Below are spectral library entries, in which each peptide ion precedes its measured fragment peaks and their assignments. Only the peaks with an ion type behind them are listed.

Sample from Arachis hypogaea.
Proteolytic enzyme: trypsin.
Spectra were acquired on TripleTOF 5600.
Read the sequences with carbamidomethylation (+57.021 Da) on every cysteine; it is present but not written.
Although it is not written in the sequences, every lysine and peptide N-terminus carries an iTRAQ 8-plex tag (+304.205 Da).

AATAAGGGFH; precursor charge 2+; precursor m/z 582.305
110.07 100 imm H
156.08 74 y1
303.15 17 y2
376.25 23 b1
548.33 16 b3
619.38 19 b4
747.44 14 b6
861.46 25 b8
1008.54 17 b9
Posterior probability: 99%

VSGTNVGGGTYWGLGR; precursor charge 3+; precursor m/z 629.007
136.07 55 imm Y
158.09 17 y1-17
159.09 40 imm W
175.12 33 y1
198.09 12 int(GGT-18)
215.11 24 y2-17
216.10 12 int(GGT)
305.21 48 whole tag
376.28 12 a1
385.22 13 y4-17
402.25 60 y4
404.28 100 b1
407.17 16 int(YWG)
548.34 21 b3
588.33 50 y5
631.37 24 b4-18
649.38 15 b4
751.38 23 y6
763.42 74 b5
966.48 18 y9
1005.49 18 y10-18
1023.51 54 y10
Posterior probability: 90%

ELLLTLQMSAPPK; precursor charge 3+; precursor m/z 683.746
187.14 10 int(LT-28)
197.13 8 int(LT-18)
215.14 10 int(LT)
305.21 15 whole tag
323.21 33 y3(2+)
434.25 69 b1
451.32 47 y1
547.33 62 b2
548.37 57 y2
632.42 11 a3
645.42 74 y3
660.42 100 b3
716.47 12 y4
773.50 19 b4
803.48 14 y5
856.54 19 b5-18
874.56 15 b5
969.63 14 b6-18
987.64 9 b6
Posterior probability: 99%